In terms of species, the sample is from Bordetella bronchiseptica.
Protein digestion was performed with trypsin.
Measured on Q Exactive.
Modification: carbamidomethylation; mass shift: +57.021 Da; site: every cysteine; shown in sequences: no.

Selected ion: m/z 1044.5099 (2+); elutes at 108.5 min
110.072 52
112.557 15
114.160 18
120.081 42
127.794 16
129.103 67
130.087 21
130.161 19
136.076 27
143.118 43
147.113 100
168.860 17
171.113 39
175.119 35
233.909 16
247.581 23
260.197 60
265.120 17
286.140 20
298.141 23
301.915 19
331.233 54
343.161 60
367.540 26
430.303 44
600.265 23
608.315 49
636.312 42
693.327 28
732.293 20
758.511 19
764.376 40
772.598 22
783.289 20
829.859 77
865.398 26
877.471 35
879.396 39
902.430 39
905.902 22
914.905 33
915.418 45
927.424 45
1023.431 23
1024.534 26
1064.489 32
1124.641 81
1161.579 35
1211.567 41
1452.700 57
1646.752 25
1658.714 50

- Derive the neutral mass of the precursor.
  2087.005 Da. Working: subtract the proton mass 1.00728 from the m/z, then multiply by 2.

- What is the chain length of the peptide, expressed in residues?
  Its length is 21 residues.

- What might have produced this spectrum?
  AVDGVGHGAYHFSSGTDVAIK
Certainty: confident

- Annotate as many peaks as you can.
  110.072 imm(H) | 120.081 imm(F) | 129.103 y(1)-H2O | 130.087 y(1)-NH3 | 136.076 imm(Y) | 143.118 a(2) | 147.113 y(1) | 171.113 b(2) | 260.197 y(2) | 286.140 b(3) | 331.233 y(3) | 343.161 b(4) | 430.303 y(4) | 608.315 a(7) | 636.312 b(7) | 693.327 b(8) | 764.376 b(9) | 829.859 b(17)²⁺ | 877.471 y(9) | 879.396 b(18)²⁺ | 905.902 b(19)-H2O²⁺ | 914.905 b(19)²⁺ | 927.424 b(10) | 1024.534 y(10) | 1064.489 b(11) | 1161.579 y(11) | 1211.567 b(12) | 1452.700 y(14) | 1658.714 b(17)

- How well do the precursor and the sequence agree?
  Compared with the calculated m/z (1044.5109), the error amounts to -0.9 ppm.

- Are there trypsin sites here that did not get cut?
  None.

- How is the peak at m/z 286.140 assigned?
  mz=286.140; ion=b(3); description=the first 3 residues (AVD), charge 1+